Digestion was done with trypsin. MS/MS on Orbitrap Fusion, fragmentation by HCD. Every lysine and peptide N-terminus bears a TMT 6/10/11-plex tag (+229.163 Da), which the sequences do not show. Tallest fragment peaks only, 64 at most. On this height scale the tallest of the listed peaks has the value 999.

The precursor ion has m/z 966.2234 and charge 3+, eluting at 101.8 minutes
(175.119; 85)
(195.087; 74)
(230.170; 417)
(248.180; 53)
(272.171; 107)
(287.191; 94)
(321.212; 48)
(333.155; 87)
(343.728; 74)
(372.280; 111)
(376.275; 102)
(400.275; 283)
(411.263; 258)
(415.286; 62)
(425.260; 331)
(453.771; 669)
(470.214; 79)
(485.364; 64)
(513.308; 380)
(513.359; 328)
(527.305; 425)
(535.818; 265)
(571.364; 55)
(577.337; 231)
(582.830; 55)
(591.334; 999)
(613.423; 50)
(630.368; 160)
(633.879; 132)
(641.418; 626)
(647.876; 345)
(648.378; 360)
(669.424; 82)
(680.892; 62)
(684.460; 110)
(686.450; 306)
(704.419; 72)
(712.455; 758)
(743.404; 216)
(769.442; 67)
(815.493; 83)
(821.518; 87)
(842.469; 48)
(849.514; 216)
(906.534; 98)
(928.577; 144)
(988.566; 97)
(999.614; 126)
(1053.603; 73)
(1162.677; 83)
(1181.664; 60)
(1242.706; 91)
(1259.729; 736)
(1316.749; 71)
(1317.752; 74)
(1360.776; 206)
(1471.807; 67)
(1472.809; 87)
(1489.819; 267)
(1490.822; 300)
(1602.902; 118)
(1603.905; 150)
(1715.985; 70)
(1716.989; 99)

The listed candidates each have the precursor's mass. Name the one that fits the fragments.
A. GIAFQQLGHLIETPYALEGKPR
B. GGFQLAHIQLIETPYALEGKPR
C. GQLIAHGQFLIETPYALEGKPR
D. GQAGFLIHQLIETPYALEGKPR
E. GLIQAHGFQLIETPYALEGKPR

E
b and y ion matches: 21 for A, 22 for B, 26 for C, 22 for D and 30 for E.

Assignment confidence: 0.99
Ions assigned: 591.334 -> b9²⁺ | 712.455 -> b5 | 1259.729 -> y9 | 453.771 -> b7²⁺ | 641.418 -> b4 | 527.305 -> b8²⁺ | 230.170 -> cleaved tag | 648.378 -> b10²⁺ M+1 | 647.876 -> b10²⁺ | 425.260 -> b6²⁺ | 513.359 -> b3 | 686.450 -> y4 | 1490.822 -> y11 M+1 | 400.275 -> b2 | 1489.819 -> y11 | 849.514 -> b6 | 1360.776 -> y10 | 630.368 -> y9²⁺ | 1603.905 -> y12 M+1 | 928.577 -> y6 | 999.614 -> y7 | 1602.902 -> y12 | 372.280 -> a2 | 684.460 -> a5 | 272.171 -> y2 | 1716.989 -> y13 M+1 | 906.534 -> b7 | 287.191 -> b1 | 1242.706 -> y9-NH3 | 821.518 -> a6 | 333.155 -> internal GFQ | 1472.809 -> y11-H2O M+1 | 175.119 -> y1 | 815.493 -> y5 | 1162.677 -> y8 | 669.424 -> y4-NH3 | 470.214 -> internal HGFQ | 195.087 -> internal HG | 343.728 -> y4²⁺ | 1053.603 -> b8 | 704.419 -> b11²⁺ | 1715.985 -> y13 | 1471.807 -> y11-H2O | 485.364 -> a3 | 680.892 -> y10²⁺ | 415.286 -> internal GK | 1181.664 -> b9 | 613.423 -> a4